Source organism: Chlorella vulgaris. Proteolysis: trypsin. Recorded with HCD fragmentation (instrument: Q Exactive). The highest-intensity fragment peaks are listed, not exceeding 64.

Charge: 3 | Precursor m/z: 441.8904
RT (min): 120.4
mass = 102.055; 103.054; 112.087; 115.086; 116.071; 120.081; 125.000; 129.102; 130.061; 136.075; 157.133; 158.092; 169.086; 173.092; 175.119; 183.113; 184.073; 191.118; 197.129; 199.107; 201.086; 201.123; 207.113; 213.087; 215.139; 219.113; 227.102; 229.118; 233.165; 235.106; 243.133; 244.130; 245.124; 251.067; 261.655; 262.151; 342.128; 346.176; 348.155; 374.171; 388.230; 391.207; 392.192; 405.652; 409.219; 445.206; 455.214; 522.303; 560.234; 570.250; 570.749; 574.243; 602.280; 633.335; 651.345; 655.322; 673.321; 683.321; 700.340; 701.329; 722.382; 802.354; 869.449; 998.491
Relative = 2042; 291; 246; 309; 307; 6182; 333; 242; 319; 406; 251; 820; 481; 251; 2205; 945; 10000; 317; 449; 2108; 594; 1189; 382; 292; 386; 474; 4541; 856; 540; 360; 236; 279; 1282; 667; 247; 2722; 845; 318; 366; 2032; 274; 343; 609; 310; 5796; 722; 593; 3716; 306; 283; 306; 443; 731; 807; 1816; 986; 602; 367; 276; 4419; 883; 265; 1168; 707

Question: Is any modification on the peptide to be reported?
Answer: No, there is none to report.

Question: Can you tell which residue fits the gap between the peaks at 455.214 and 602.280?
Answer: A residue mass of 147.068, that of phenylalanine (F), matches the observed gap of 147.066.

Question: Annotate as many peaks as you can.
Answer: 175.119 [y1 +R] | 262.151 [y2 +S] | 409.219 [y3 +F] | 522.303 [y4 +L] | 261.655 [y4++] | 651.345 [y5 +E] | 722.382 [y6 +A] | 869.449 [y7 +F] | 998.491 [y8 +E] | 229.118 [b2 +LD] | 455.214 [b4 +PE] | 602.280 [b5 +F] | 673.321 [b6 +A] | 802.354 [b7 +E] | 158.092 [y1-NH3] | 245.124 [y2-NH3] | 391.207 [y3-H2O] | 392.192 [y3-NH3] | 633.335 [y5-H2O] | 201.123 [a2] | 173.092 [int. AE-CO] | 191.118 [int. FA-CO] | 199.107 [int. PE-CO] | 201.086 [int. AE] | 207.113 [int. FS-CO] | 213.087 [int. DP] | 215.139 [int. EL-CO] | 219.113 [int. FA] | 227.102 [int. PE] | 235.106 [int. FS] | 243.133 [int. EL] | 342.128 [int. DPE] | 348.155 [int. EFA] | 374.171 [int. PEF] | 445.206 [int. PEFA] | 102.055 [immonium E] | 112.087 [immonium R-NH3] | 120.081 [immonium F]

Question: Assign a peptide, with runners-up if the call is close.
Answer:
#1 LDPEFAELFSR (99%)

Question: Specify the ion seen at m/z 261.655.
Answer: The peak at m/z 261.655 is the ion y4++, which here means the last 4 residues (LFSR), charge 2+.

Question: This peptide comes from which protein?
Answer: Uncharacterized protein (D9Q98_002274, A0A9D4TWJ1), residues 138 to 148.

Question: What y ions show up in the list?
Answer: y1, y2, y3, y4, y5, y6, y7 and y8.